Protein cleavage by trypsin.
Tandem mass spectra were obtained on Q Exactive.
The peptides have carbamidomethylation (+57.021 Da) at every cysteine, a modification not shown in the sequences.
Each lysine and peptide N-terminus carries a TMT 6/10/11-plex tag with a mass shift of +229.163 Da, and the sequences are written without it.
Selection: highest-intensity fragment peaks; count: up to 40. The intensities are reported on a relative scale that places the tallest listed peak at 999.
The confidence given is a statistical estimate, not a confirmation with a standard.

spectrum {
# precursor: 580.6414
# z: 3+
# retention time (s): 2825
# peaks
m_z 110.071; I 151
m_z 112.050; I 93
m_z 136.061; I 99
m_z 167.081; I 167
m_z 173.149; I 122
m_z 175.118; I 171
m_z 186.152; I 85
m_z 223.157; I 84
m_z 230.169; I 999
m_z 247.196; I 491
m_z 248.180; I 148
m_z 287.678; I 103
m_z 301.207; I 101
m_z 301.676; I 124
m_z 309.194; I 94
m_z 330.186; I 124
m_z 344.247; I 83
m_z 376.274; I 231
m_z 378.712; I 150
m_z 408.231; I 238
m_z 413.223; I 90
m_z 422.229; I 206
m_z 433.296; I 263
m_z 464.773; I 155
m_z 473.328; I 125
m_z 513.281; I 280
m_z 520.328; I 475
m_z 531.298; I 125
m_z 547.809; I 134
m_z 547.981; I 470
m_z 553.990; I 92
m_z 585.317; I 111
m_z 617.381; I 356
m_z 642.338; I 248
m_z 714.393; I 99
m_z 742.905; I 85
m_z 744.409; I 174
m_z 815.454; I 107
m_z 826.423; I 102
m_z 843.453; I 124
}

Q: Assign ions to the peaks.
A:
ion	m/z
y1 +K	376.274
y2 +G	433.296
y3 +S	520.328
y4 +P	617.381
y4(2+)	309.194
b3(2+) +RSE	301.676
b4(2+) +G	330.186
b5(2+) +P	378.712
b6 +S	843.453
b6(2+)	422.229
b3-17	585.317
b4-17	642.338
b6-17	826.423
b6-18(2+)	413.223
b8-98(2+)	513.281
a6	815.454
p-98(3+)	547.981
whole tag	230.169

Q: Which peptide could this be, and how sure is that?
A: RSEGPSLS[Phospho]PSGK (prob. 98%)

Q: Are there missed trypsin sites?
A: 1: after R1.

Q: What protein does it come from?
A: Uncharacterized protein C17orf100 (C17orf100, A8MU93), residues 47 to 58.

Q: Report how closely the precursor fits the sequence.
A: That is an error of +0.2 ppm, since the calculated m/z is 580.6413.